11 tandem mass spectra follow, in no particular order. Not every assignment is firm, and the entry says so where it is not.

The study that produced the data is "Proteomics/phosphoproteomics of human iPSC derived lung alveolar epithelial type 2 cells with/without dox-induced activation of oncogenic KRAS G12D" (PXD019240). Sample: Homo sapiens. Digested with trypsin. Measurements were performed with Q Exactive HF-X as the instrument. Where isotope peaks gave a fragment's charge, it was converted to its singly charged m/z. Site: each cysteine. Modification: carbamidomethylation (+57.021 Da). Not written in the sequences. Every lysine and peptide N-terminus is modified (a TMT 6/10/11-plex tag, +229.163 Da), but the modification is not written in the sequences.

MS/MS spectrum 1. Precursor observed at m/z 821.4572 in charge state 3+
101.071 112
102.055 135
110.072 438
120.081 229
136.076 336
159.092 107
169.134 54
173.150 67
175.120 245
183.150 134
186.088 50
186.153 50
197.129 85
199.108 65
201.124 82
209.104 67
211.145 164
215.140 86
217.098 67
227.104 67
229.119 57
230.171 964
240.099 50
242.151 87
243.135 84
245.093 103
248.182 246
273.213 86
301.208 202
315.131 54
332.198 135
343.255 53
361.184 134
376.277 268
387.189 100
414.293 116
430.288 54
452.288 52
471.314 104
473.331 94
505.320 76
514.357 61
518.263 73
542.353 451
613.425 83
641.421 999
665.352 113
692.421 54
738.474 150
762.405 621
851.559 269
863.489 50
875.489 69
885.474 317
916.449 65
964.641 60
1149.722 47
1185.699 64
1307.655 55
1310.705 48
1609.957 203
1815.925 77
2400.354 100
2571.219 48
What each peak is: nothing assigned
Rank 1: unidentified

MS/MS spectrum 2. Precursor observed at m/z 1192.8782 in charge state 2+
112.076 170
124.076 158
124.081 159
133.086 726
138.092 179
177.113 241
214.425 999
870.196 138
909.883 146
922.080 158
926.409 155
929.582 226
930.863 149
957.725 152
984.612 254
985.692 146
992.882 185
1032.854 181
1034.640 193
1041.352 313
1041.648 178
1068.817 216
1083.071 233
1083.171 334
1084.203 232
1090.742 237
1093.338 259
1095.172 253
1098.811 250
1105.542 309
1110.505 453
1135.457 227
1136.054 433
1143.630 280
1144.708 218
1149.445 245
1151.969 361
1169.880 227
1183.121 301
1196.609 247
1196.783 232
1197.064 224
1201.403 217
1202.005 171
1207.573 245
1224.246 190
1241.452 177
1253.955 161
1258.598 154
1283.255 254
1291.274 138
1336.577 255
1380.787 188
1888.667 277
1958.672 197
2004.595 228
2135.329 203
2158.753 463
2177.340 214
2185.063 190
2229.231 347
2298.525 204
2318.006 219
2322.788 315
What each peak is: nothing assigned
Rank 1: unidentified

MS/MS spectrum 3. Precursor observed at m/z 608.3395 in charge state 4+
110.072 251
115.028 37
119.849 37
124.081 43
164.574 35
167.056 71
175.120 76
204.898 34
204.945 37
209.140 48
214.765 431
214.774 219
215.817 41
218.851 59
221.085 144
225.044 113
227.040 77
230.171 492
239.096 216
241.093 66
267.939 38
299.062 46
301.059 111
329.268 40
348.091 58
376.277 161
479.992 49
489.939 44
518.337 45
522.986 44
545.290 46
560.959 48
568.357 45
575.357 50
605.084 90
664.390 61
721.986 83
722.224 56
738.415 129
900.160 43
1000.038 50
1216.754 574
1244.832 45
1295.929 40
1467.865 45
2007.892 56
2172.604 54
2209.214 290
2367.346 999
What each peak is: nothing assigned
Rank 1: no confident match

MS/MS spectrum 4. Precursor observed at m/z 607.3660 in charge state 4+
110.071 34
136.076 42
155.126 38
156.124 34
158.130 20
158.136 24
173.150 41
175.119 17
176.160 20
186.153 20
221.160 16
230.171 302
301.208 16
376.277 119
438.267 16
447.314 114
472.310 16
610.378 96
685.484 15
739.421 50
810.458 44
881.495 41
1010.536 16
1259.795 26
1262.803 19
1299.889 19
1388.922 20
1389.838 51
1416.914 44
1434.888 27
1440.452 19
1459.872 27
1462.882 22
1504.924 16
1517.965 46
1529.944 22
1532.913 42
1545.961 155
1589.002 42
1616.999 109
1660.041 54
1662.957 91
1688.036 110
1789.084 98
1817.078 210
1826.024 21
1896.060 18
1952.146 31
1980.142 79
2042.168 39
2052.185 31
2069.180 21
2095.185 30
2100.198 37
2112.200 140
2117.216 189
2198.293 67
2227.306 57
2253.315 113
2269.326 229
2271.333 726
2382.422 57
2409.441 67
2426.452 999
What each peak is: nothing assigned
Rank 1: no confident match

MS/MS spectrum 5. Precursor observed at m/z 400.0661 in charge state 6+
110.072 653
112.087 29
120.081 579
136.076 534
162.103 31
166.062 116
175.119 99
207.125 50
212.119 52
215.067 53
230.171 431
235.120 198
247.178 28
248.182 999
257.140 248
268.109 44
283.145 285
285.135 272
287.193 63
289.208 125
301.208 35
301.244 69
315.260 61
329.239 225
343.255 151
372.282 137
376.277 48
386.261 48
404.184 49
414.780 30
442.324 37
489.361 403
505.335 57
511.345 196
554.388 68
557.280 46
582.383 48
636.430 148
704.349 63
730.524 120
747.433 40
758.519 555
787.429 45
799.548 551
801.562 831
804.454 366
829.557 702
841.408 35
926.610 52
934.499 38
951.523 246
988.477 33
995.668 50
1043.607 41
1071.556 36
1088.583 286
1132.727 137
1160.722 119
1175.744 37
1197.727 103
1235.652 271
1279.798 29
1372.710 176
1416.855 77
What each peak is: nothing assigned
Rank 1: no reliable match

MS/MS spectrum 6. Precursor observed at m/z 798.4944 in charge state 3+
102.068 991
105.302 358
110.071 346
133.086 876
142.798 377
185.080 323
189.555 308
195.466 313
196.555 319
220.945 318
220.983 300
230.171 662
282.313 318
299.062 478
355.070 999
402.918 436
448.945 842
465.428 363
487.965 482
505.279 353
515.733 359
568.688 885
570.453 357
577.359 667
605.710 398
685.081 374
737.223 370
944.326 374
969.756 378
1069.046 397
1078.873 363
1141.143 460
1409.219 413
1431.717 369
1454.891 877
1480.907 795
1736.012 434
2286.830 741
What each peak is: nothing assigned
Rank 1: no confident match

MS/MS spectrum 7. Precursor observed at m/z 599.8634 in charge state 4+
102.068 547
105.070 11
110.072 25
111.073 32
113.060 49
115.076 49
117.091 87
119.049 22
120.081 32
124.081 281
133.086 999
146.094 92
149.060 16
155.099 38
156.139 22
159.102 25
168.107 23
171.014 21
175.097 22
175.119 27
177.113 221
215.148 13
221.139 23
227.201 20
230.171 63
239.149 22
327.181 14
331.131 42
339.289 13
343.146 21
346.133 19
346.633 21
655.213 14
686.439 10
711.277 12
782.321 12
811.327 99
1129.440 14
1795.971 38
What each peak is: nothing assigned
Rank 1: no confident match

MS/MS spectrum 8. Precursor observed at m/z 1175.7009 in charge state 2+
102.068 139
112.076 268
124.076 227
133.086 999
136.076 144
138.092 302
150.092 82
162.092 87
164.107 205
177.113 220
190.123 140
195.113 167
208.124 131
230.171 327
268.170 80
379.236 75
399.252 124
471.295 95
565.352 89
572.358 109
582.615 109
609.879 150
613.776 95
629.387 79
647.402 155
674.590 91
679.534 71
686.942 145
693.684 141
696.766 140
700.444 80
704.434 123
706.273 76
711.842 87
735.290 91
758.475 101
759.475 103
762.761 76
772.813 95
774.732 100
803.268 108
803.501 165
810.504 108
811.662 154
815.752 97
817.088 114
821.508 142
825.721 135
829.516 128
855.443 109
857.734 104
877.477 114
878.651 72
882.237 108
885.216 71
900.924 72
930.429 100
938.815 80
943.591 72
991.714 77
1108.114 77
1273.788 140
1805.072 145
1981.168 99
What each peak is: nothing assigned
Rank 1: no reliable match

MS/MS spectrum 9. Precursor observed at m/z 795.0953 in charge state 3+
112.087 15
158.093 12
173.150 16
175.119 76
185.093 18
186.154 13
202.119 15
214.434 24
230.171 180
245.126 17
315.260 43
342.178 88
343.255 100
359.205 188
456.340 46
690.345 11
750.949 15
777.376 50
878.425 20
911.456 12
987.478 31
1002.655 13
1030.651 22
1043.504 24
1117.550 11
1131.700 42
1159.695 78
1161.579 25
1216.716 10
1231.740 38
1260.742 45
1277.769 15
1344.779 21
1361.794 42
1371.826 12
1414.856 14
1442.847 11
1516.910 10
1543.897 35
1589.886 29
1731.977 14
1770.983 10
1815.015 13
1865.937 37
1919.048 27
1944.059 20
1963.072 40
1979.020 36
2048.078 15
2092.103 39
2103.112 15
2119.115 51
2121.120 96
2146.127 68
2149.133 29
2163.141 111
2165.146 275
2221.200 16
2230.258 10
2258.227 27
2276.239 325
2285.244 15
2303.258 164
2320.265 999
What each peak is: nothing assigned
Rank 1: none found

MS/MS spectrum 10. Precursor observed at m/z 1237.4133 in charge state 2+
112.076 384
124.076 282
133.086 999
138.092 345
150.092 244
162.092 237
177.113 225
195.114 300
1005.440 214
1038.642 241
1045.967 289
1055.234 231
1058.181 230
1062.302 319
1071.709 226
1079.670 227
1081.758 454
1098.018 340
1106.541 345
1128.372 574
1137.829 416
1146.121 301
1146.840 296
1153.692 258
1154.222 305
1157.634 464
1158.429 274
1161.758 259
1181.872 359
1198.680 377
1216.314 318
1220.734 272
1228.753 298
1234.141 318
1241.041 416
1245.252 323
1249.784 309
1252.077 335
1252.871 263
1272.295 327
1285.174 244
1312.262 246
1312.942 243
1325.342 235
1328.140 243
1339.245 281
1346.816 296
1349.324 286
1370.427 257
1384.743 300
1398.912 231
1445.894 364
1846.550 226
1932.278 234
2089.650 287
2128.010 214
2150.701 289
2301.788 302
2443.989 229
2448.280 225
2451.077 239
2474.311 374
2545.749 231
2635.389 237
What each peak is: nothing assigned
Rank 1: no confident match

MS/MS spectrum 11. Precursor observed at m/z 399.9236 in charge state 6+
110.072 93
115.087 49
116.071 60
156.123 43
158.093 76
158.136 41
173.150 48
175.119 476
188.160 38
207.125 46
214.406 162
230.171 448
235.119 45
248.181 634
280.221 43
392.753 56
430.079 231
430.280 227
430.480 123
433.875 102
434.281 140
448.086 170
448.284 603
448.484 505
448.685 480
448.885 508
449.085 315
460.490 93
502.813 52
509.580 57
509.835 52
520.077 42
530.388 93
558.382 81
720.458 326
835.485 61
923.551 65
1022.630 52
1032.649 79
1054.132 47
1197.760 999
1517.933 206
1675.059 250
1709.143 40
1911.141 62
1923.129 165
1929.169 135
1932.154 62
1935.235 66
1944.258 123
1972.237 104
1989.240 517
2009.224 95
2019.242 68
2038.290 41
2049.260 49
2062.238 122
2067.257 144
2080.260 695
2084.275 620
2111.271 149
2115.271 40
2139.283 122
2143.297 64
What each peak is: nothing assigned
Rank 1: unidentified